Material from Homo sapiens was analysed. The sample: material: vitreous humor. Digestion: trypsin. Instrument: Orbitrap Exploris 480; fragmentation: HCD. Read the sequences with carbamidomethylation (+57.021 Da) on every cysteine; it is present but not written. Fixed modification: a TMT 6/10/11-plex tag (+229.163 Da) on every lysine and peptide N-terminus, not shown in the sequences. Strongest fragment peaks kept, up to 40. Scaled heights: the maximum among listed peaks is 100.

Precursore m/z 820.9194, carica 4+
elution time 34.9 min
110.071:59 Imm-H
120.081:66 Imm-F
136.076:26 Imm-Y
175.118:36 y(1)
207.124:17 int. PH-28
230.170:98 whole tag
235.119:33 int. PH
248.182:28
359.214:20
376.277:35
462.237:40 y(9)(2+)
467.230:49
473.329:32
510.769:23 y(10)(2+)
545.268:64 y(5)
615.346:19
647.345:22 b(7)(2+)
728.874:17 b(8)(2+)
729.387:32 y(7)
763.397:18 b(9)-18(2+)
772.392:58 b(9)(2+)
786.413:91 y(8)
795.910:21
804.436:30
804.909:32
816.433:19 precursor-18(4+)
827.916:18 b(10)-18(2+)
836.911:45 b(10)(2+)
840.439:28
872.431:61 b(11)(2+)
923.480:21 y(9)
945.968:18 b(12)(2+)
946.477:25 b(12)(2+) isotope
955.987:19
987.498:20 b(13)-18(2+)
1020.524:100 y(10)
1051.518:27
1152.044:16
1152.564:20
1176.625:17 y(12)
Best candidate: KM(ox)EVDESYSEAFTLGVPHGAIPGSER
Assignment confidence: near certain, 99%
Formula: C138[13C]8H228N34[15N]2O47S | Theoretical neutral mass: 3279.6487 Da | Error: -0.1 ppm | Share of listed intensity explained: 74% | Bonds covered: 13 of 25 | Taxon: Homo sapiens | Neutral mass: 3279.648 Da | Order not fixed by the main ion series: K1-S7, T13-L14, G15-V16, A20-I21, P22-E25